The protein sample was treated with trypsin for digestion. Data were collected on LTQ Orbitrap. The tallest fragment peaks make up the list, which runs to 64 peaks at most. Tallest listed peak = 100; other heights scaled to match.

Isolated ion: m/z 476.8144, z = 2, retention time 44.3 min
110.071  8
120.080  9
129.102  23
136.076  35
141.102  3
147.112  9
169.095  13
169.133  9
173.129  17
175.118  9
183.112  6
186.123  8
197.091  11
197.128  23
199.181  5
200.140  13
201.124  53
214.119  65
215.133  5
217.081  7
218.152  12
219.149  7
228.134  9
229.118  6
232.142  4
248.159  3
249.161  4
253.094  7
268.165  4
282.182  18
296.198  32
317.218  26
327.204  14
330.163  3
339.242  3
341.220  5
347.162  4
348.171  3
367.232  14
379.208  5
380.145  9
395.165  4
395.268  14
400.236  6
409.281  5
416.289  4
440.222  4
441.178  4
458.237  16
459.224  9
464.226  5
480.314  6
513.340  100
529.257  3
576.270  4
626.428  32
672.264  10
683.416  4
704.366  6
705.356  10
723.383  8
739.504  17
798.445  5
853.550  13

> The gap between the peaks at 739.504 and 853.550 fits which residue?
The distance between the peaks is 114.046, which fits the residue mass of asparagine (N), 114.043.

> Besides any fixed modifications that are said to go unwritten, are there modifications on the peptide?
No modification to report.

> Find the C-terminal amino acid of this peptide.
Lysine (K).

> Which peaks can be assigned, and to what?
147.112: y1+ +K; 218.152: y2+ +A; 317.218: y3+ +V; 416.289: y4+ +V; 513.340: y5+ +P; 626.428: y6+ +I; 739.504: y7+ +I; 853.550: y8+ +N; 214.119: b2+ +VN; 327.204: b3+ +I; 129.102: y1-H2O+; 200.140: y2-H2O+; 201.124: y2-NH3+; 197.091: b2-NH3+; 186.123: a2+; 169.133: internal PV-CO; 197.128: internal PV; 228.134: internal NI; 296.198: internal PVV; 341.220: internal NII; 367.232: internal PVVA; 409.281: internal IPVV

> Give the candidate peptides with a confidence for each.
VNIIPVVAK
Est. probability: 99%
Lower-ranked matches: none in contention

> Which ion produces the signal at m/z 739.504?
Peak m/z 739.504 -> y7+: the last 7 residues (IIPVVAK), charge 1+.